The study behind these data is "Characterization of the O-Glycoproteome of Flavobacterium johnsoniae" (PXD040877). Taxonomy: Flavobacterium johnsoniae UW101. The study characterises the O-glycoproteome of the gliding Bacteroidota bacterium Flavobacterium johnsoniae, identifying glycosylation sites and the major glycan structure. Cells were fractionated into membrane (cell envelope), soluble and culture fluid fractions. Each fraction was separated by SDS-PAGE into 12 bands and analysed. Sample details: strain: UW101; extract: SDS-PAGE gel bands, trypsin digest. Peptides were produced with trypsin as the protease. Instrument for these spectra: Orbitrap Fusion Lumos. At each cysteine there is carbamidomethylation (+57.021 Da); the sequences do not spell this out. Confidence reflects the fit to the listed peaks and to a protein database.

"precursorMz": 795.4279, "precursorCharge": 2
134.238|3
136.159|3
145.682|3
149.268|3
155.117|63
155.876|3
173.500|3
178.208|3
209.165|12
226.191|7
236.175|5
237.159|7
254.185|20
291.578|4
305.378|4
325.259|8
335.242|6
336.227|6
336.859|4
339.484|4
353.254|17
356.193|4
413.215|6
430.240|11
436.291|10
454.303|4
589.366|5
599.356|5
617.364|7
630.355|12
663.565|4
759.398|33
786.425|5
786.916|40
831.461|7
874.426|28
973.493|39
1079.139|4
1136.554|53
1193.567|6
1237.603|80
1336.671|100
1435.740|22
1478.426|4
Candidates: {"[+26.0157]-KVVTYVDETVGPTR": "90%"}
Theoretical neutral mass: 1588.8461 Da | Error: -3.0 ppm | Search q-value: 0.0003 | Protein match: GldN (gldN, A5FIT1) | Protein positions: 168-181 | Taxon: Flavobacterium johnsoniae | Measured neutral mass: 1588.841 Da | Residues whose order the peaks leave open: T9-V10, G11-R14
Fragment assignments:
ion	m/z
b1+	155.12
a2+	226.19
b2-H2O+	236.18
b2-NH3+	237.16
b2+	254.19
a3+	325.26
b3-H2O+	335.24
b3-NH3+	336.23
b3+	353.25
y3-NH3+	356.19
y4-NH3+	413.22
y4+	430.24
b4-H2O+	436.29
b4+	454.30
a5+	589.37
b5-H2O+	599.36
b5+	617.36
y6+	630.36
y7+	759.40
p-H2O++	786.43
p-NH3++	786.92
b7+	831.46
y8+	874.43
y9+	973.49
y10+	1136.55
y11+	1237.60
y12+	1336.67
y13+	1435.74